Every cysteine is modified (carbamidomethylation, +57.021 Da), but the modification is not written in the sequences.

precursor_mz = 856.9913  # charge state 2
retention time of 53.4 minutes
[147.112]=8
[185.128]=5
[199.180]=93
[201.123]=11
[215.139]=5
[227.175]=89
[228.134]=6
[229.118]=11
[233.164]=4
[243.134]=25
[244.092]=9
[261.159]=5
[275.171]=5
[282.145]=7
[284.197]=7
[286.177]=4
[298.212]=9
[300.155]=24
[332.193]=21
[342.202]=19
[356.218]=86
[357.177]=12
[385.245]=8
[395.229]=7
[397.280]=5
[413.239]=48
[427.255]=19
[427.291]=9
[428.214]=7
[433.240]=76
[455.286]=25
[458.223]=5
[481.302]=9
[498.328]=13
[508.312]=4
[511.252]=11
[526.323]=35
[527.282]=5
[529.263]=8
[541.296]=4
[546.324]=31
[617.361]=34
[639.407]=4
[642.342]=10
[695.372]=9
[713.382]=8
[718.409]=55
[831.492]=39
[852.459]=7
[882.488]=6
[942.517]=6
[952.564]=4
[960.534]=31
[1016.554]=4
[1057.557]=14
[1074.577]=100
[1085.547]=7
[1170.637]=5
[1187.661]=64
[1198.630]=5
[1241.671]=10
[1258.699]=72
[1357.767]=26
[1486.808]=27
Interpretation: IIEVAINEITAITGQK
Confidence: 99%
PTMs: none
Precursor error: -2.3 ppm
Explained intensity: 89%
Bonds covered: 14 of 15
Protein: Large ribosomal subunit protein uL5 (rplE, A0A0H5B2S4)
Position in protein: 51-66
Taxon: Prevotella intermedia
Measured neutral mass: 1711.968 Da
Order not fixed by the main ion series: none
Identified fragments: 147.112 [y1] | 275.171 [y2] | 332.193 [y3] | 433.240 [y4] | 546.324 [y5] | 617.361 [y6] | 718.409 [y7] | 831.492 [y8] | 960.534 [y9] | 1074.577 [y10] | 1187.661 [y11] | 1258.699 [y12] | 1357.767 [y13] | 1486.808 [y14] | 227.175 [b2] | 356.218 [b3] | 455.286 [b4] | 526.323 [b5] | 639.407 [b6] | 882.488 [b8] | 942.517 [y9-H2O] | 1057.557 [y10-NH3] | 1170.637 [y11-NH3] | 1241.671 [y12-NH3] | 508.312 [b5-H2O] | 199.180 [a2] | 427.291 [a4] | 498.328 [a5] | 185.128 [int. AI] | 201.123 [int. EV-CO] | 215.139 [int. IT] | 228.134 [int. IN] | 229.118 [int. EV] | 243.134 [int. IE] | 244.092 [int. NE] | 282.145 [int. EVA-H2O] | 284.197 [int. VAI] | 286.177 [int. ITA] | 300.155 [int. EVA] | 342.202 [int. IEV] | 357.177 [int. INE] | 413.239 [int. IEVA] | 428.214 [int. AINE] | 458.223 [int. NEIT]

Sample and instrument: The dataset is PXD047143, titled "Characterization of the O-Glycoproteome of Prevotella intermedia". Sampled organism(s): Prevotella intermedia ATCC 25611 = DSM 20706. Sample details: strain: ATCC 25611. Protease: trypsin. MS/MS acquired on Orbitrap Fusion Lumos.